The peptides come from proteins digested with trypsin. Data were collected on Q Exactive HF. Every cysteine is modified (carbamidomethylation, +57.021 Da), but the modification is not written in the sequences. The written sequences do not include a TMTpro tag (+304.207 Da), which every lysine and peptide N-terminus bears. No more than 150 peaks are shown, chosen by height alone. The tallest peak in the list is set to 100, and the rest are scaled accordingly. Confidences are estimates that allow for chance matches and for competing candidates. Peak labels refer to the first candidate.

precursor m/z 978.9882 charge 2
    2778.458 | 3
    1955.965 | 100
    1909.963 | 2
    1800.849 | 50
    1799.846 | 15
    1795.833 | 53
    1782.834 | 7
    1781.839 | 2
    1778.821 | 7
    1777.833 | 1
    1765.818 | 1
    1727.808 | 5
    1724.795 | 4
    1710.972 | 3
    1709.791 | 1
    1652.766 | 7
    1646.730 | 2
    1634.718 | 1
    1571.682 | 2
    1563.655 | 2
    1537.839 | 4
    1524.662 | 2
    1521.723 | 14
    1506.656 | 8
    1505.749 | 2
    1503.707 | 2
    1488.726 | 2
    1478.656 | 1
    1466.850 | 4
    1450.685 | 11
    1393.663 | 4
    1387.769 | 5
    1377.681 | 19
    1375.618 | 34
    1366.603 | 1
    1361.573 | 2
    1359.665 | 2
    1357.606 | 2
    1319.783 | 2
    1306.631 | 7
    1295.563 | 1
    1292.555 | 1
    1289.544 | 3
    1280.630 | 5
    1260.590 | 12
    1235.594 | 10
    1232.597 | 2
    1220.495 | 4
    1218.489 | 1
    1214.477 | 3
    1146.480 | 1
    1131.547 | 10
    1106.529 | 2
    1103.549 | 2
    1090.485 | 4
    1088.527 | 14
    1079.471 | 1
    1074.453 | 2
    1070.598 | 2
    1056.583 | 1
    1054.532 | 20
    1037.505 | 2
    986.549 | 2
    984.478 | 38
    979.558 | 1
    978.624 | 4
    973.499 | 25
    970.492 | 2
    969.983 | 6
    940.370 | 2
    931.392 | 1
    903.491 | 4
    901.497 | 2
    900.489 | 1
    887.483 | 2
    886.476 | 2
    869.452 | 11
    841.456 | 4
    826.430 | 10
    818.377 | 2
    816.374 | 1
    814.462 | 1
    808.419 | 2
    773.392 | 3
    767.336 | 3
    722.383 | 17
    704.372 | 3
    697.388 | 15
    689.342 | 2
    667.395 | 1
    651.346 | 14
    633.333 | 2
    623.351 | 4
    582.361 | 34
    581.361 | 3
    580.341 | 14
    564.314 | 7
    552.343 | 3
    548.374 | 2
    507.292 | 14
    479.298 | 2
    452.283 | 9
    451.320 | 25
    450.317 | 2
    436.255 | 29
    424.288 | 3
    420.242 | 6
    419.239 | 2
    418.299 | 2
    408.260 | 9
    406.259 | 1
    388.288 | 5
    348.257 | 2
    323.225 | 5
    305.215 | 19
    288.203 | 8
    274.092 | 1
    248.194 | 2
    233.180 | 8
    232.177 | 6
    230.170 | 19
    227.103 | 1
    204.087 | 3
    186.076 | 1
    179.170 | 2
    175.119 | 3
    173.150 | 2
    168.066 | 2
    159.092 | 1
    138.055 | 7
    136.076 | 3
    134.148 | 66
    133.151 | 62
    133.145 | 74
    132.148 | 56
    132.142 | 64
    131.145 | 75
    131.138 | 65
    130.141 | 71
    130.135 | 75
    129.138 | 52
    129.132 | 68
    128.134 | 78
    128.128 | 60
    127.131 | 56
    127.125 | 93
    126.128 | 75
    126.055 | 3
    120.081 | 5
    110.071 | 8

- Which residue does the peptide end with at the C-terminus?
  Lysine, i.e. K.

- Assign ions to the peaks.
  451.320 y1 +K; 582.361 y2 +M; 697.388 y3 +N(deam); 826.430 y4 +E; 973.499 y5 +F; 1088.527 y6 +D; 1235.594 y7 +F; 1306.631 y8 +A; 1393.663 y9 +S; 1450.685 y10 +G; 1521.723 y11 +A; 436.255 b1 +M; 507.292 b2 +A; 564.314 b3 +G; 651.346 b4 +S; 722.383 b5 +A; 869.452 b6 +F; 984.478 b7 +D; 1131.547 b8 +F; 1260.590 b9 +E; 1375.618 b10 +N(deam); 1506.656 b11 +M; 808.419 y4-18; 1503.707 y11-18; 633.333 b4-18; 704.372 b5-18; 1357.606 b10-18; 408.260 a1; 479.298 a2; 623.351 a4; 841.456 a6; 1103.549 a8; 1232.597 a9; 1478.656 a11; 969.983 parent-18^2; 120.081 imm. F; 305.215 cleaved tag; 126.128 tag reporter; 127.125 tag reporter; 127.131 tag reporter; 128.128 tag reporter; 128.134 tag reporter; 129.132 tag reporter; 129.138 tag reporter; 130.135 tag reporter; 130.141 tag reporter; 131.138 tag reporter; 131.145 tag reporter; 132.142 tag reporter; 132.148 tag reporter; 133.145 tag reporter; 133.151 tag reporter; 134.148 tag reporter; 970.492 parent-18^2+i

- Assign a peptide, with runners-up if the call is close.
  MAGSAFDFEN(deam)MK, probability 99%

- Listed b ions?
  b1, b2, b3, b4, b5, b6, b7, b8, b9, b10 and b11.

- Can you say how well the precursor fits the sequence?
  The calculated m/z comes out at 978.9882, for an error of 0.0 ppm.

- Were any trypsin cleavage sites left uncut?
  Zero.

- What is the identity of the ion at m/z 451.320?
  Peak m/z 451.320 -> y1: the last residue (K), charge 1+.